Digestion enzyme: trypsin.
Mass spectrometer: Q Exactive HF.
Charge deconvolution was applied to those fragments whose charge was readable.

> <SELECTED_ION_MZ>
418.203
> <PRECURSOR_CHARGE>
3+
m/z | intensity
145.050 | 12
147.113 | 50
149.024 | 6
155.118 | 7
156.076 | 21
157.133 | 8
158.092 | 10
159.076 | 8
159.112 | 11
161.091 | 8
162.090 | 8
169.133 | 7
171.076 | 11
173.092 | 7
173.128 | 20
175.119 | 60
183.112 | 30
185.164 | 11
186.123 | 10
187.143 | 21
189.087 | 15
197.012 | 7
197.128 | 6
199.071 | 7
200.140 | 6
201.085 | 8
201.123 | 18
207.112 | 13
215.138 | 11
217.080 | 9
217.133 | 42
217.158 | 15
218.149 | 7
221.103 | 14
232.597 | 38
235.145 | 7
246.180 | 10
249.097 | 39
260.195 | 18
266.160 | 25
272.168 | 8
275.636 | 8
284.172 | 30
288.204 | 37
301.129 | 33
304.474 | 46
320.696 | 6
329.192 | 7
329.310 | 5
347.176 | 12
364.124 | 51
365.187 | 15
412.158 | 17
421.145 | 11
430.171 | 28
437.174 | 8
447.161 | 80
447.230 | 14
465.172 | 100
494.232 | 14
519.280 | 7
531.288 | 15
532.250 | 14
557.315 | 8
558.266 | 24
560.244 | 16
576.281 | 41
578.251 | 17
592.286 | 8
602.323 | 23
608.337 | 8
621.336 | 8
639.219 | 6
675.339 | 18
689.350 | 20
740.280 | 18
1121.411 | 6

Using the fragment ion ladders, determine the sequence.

The precursor sits at m/z 418.203 with charge 3+, so the neutral mass is 1251.587 Da.

The y-ion series, read from the C-terminus, with a start of 19.018 (water plus a proton):
y1 147.113: +128.095 = K
y2 284.172: +137.059 = H
y3 447.230: +163.058 = Y
y4 576.281: +129.051 = E
y5 675.339: +99.058 = V
Subtracting the last y ion from MH+: 577.26 = a gap, not read here

b ions, from the N-terminus, starting at a proton (1.007):
b2 249.097: +248.090 = a gap consistent with M(+15.99) + T
b3 364.124: +115.027 = D
b4 465.172: +101.048 = T
b5 578.251: +113.079 = L/I

Together the steps give [248.090 Da]DTLVEYHK, with each open stretch written as its mass. Leu and Ile weigh the same, so both are written L.

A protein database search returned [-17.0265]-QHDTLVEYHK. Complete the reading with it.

248.090: [-17.0265]-QH, 248.091 by calculation
The whole peptide comes to 1251.588 Da, against 1251.587 measured.

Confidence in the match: 99%
Fragment matches: y1 +K = 147.113, y2 +H = 284.172, y3 +Y = 447.230, y4 +E = 576.281, y5 +V = 675.339, b2 +[-17.0265]-QH = 249.097, b3 +D = 364.124, b4 +T = 465.172, b5 +L = 578.251, y2-18 = 266.160, y4-18 = 558.266, b4-18 = 447.161, b5-18 = 560.244, a2 = 221.103, a4 = 437.174, internal EYH-18 = 412.158, internal EYH = 430.171